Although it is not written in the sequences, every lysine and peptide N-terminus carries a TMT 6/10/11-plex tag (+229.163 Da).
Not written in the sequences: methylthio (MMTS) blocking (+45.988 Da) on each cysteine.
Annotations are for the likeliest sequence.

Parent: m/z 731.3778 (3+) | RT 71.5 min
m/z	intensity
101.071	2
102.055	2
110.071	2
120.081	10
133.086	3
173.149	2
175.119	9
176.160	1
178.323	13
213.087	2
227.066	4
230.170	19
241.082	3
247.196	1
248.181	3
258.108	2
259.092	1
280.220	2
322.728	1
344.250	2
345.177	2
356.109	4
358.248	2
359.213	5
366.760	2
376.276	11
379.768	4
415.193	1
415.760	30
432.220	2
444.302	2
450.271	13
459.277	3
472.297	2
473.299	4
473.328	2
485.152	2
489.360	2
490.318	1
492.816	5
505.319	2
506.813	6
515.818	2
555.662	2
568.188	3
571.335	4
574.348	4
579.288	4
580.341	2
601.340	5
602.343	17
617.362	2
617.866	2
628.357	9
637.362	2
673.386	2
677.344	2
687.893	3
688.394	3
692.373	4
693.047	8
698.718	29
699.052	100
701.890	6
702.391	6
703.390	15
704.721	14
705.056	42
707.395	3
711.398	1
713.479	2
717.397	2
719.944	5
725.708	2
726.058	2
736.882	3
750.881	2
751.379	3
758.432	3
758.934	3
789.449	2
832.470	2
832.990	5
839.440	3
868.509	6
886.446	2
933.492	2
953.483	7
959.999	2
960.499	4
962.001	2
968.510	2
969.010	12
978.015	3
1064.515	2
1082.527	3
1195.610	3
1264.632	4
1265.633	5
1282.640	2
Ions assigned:
mz,ion
175.119,y1
432.220,y3
579.288,y4
692.373,y5
839.440,y6
953.483,y7
1082.527,y8
1195.610,y9
322.728,b2²⁺
358.248,b3²⁺
415.760,b4²⁺
677.344,b8²⁺
750.881,b9²⁺
415.193,y3-NH3
1064.515,y8-H2O
1264.632,y10-H3PO4
450.271,b5-H3PO4²⁺
506.813,b6-H3PO4²⁺
571.335,b7-H3PO4²⁺
628.357,b8-H3PO4²⁺
701.890,b9-H3PO4²⁺
758.432,b10-H3PO4²⁺
698.718,parent-H3PO4³⁺
725.708,parent-NH3³⁺
101.071,imm(Q)
102.055,imm(E)
120.081,imm(F)
230.170,tag ion
702.391,b9-H3PO4²⁺ iso1
751.379,b9²⁺ iso1
758.934,b10-H3PO4²⁺ iso1
1265.633,y10-H3PO4 iso1
Suggested sequence: KGADS[+79.9663]LENFLFQER
Confidence: almost certain
Other possibilities: n/a
PTMs: phosphorylation on S5 | Bonds covered: 11 of 13 | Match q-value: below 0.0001 | Species: Mus musculus | Order not fixed by the main ion series: K1-G2, Q12-E13

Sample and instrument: Sample: Mus musculus. Recorded for this sample: strain: C57BL/6J; material: quadriceps muscle; extract: TiO2 phosphopeptide enrichment (acetyl-lysine flow-through); sex: male; mixed groups: young, aged, aged + Corylin, pooled reference. The protein sample was treated with trypsin for digestion. The data come from Orbitrap Fusion Lumos.